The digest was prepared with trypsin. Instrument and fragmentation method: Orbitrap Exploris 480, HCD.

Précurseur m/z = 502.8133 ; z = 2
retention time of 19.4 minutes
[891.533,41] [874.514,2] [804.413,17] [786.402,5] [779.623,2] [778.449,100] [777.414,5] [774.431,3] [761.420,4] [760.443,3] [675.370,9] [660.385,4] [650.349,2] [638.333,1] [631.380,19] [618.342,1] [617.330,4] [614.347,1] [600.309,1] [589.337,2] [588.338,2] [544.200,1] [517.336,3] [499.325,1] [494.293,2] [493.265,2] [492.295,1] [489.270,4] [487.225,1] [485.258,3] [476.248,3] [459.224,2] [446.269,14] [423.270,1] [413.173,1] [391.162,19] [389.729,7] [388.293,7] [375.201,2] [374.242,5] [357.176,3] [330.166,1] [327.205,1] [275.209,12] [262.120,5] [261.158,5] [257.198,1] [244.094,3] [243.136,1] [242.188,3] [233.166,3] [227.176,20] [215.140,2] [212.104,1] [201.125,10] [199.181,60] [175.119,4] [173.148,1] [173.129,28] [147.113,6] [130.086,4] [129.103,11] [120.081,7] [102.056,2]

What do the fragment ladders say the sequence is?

Since the precursor at m/z 502.8133 has charge 2+, its neutral mass is 1003.612 Da.

y ladder as read from the C-terminus, with water plus a proton (19.018) as the base:
y1 147.113: +128.095 = K
y2 275.209: +128.096 = K
y3 388.293: +113.084 = L/I
y4 517.336: +129.043 = E
y5 631.380: +114.044 = N
y6 778.449: +147.069 = F
y7 891.533: +113.084 = L/I
Delta mass, final y ion to intact peptide (MH+): 113.09 = L/I

Start at 1.007 (a proton) and follow the b series from the N-terminus:
b2 227.176: +226.169 = a mass that would fit L/I + L/I
b3 374.242: +147.066 = F
b5 617.330: +243.088 = a gap, perhaps D + Q, or E + N, or G + W
Interval from the last b ion to the full peptide (MH+ less H2O): 369.28 = a stretch of undetermined residues

ILFNEIKK is the matched peptide, and its calculated mass is 1003.607 Da. The steps do not tell L from I, so the letters chosen there are not shown by the ladders.

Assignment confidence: almost certain
Peak assignments: y1 147.113 | y2 275.209 | y3 388.293 | y4 517.336 | y5 631.380 | y6 778.449 | y6++ 389.729 | y7 891.533 | y7++ 446.269 | b2 227.176 | b3 374.242 | b5 617.330 | y1-H2O 129.103 | y1-NH3 130.086 | y2-H2O 257.198 | y4-H2O 499.325 | y5-NH3 614.347 | y6-H2O 760.443 | y6-NH3 761.420 | b5-NH3 600.309 | a2 199.181 | a5 589.337 | EI-CO internal 215.140 | IK internal 242.188 | EI internal 243.136 | NE internal 244.094 | FN internal 262.120 | NEI internal 357.176 | LFN internal 375.201 | FNE internal 391.162 | imm E 102.056 | imm F 120.081
Likely co-fragmented peptide: SLESVDLGGK, charge 2, m/z 502.77; its peaks: b2 201.125 | y3 261.158 | b3 330.166 | y5 489.270 | y6 588.338 | y7 675.370 | y8 804.413